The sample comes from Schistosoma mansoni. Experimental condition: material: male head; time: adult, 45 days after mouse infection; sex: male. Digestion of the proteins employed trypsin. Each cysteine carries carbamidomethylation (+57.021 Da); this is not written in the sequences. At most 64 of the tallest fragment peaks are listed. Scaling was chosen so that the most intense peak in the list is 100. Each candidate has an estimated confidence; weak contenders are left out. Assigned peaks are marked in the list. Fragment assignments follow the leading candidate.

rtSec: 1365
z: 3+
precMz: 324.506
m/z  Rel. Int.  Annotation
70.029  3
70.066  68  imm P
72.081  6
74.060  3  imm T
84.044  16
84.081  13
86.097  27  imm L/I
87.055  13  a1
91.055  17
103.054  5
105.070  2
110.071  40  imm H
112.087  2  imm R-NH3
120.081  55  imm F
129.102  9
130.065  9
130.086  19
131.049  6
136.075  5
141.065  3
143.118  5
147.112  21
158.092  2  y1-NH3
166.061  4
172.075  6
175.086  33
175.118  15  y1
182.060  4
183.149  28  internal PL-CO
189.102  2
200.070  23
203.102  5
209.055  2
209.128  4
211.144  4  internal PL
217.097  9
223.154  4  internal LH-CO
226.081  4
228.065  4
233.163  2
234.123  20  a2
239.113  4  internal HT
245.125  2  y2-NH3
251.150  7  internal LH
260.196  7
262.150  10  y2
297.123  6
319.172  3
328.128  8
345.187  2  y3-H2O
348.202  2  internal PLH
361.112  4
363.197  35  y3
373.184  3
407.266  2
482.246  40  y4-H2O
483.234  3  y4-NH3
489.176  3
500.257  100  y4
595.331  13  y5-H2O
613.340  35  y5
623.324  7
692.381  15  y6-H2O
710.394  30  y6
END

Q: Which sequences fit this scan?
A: NFPLHTSR [0.99]